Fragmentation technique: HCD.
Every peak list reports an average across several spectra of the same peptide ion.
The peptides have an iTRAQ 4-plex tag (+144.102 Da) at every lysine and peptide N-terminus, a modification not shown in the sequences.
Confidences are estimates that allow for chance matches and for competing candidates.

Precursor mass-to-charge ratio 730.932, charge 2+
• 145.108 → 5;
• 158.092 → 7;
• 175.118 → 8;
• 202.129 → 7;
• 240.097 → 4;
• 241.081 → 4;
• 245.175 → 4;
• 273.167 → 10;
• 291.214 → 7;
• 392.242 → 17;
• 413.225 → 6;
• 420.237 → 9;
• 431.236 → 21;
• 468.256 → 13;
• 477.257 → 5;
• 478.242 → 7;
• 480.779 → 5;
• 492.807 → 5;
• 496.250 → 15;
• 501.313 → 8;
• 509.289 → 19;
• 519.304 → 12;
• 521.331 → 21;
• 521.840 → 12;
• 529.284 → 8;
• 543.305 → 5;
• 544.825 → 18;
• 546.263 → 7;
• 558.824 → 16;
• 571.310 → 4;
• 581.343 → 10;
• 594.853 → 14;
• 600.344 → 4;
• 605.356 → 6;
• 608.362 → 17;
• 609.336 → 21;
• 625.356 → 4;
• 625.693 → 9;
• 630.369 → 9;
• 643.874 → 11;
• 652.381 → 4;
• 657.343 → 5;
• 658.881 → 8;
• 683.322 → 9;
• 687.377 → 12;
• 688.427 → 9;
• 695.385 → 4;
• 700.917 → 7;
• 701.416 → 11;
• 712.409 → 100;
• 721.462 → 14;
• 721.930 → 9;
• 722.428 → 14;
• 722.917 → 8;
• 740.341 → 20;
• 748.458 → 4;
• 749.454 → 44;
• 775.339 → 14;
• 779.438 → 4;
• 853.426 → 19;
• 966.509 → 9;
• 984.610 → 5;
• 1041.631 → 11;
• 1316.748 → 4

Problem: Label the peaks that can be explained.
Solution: 175.118 -> y1+, 501.313 -> y5+, 712.409 -> y7+, 984.610 -> y8+, 492.807 -> y8++, 1041.631 -> y9+, 594.853 -> y10++, 630.369 -> y11++, 202.129 -> b1+, 273.167 -> b2+, 420.237 -> b3+, 477.257 -> b4+, 749.454 -> b5+, 480.779 -> b7++, 509.289 -> b8++, 558.824 -> b9++, 608.362 -> b10++, 643.874 -> b11++, 158.092 -> y1-NH3+, 695.385 -> y7-NH3+, 245.175 -> a2+, 392.242 -> a3+, 721.462 -> a5+, 721.930 -> precursor-H2O++, 722.428 -> precursor-NH3++, 145.108 -> intact tag, 722.917 -> precursor-NH3++ isotope

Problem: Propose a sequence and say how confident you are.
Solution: GAFGKPNGVVAR (confidence 99%)